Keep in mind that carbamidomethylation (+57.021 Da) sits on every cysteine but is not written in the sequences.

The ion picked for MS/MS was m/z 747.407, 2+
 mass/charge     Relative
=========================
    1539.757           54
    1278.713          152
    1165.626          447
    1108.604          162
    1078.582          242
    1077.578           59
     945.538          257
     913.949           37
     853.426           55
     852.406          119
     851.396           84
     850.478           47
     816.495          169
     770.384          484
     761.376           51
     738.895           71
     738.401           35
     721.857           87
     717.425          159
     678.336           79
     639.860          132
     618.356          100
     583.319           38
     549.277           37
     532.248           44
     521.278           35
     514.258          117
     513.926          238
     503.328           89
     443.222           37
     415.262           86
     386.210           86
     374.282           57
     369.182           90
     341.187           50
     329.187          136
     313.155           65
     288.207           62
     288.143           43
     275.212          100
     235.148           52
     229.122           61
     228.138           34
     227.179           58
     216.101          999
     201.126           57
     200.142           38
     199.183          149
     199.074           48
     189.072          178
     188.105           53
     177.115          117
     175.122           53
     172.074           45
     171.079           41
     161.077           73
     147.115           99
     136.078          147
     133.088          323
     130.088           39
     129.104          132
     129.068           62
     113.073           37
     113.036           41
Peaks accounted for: 147.115 is y1 | 275.212 is y2 | 374.282 is y3 | 503.328 is y4 | 618.356 is y5 | 717.425 is y6 | 816.495 is y7 | 945.538 is y8 | 1108.604 is y9 | 1165.626 is y10 | 583.319 is y10^2 | 1278.713 is y11 | 639.860 is y11^2 | 216.101 is b2 | 329.187 is b3 | 386.210 is b4 | 549.277 is b5 | 129.104 is y1-H2O | 130.088 is y1-NH3 | 199.074 is b2-NH3 | 369.182 is b4-NH3 | 532.248 is b5-NH3 | 188.105 is a2 | 521.278 is a5 | 738.401 is precursor-H2O^2 | 738.895 is precursor-NH3^2 | 200.142 is NL-CO internal | 201.126 is EV-CO internal | 228.138 is NL internal | 229.122 is EV internal | 443.222 is EVVD internal | 136.078 is imm Y
Possible sequences:
#1 TNLGYEVVDEVKK [0.99]
Modified residues: none
Chemical formula: C66H108N16O23
Calculated mass: 1492.7773 Da
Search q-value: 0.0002
Observed mass: 1492.799 Da
Order taken from the database: T1-N2

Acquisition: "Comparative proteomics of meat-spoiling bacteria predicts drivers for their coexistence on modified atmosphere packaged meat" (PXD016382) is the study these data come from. Enzyme: trypsin. The peptide ions were fragmented by HCD; the mass spectrometer was Q Exactive HF-X.